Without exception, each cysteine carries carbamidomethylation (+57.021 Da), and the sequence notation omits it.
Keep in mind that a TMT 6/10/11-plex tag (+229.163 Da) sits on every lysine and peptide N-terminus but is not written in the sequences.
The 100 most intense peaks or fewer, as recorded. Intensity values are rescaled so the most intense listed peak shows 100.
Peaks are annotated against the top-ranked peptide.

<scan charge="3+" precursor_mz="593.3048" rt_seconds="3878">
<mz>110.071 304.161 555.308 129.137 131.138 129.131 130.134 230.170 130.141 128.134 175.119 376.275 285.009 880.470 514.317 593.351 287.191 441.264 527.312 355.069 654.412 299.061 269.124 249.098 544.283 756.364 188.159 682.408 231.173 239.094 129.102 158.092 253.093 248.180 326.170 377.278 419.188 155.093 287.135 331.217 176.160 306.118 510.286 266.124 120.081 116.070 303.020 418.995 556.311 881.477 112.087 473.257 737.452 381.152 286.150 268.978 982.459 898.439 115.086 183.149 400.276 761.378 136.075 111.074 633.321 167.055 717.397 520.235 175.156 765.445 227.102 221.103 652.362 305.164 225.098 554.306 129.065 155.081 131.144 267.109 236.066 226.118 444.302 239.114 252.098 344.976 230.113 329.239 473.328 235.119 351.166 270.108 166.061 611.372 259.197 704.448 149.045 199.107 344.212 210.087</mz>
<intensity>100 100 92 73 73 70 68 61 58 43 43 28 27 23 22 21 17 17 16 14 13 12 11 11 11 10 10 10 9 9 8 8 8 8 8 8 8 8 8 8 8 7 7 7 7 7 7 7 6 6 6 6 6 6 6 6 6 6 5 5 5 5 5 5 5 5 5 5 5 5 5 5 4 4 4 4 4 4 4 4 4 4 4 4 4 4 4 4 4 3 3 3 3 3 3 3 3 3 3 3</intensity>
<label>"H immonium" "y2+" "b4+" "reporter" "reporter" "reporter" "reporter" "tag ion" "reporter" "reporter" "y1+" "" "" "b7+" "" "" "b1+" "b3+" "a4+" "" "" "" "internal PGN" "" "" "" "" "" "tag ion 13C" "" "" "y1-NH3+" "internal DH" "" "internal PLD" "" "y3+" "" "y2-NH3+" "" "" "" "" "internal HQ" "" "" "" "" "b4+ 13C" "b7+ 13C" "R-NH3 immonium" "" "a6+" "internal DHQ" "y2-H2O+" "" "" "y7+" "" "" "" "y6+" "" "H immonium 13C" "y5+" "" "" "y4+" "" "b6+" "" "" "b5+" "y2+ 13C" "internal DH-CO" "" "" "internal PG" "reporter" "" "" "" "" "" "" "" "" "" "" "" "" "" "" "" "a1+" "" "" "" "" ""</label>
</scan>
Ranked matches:
1) GPGNPLDHQITN(deam)ER, almost certain, 99%
Modified residues: deamidation on N12 | Chemical formula: C72[13C]4H121N22[15N]O26 | Precursor mass error: -1.8 ppm | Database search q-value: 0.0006 | Order not shown by the fragments: P2-G3

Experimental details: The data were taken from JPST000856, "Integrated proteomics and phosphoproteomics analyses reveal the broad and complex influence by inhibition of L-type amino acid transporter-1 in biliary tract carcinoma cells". The sample is from Homo sapiens. The sample: strain: KKU-100; material: biliary tract cancer cells; extract: whole proteome. Cleavage enzyme: trypsin. Instrument of acquisition: Q Exactive.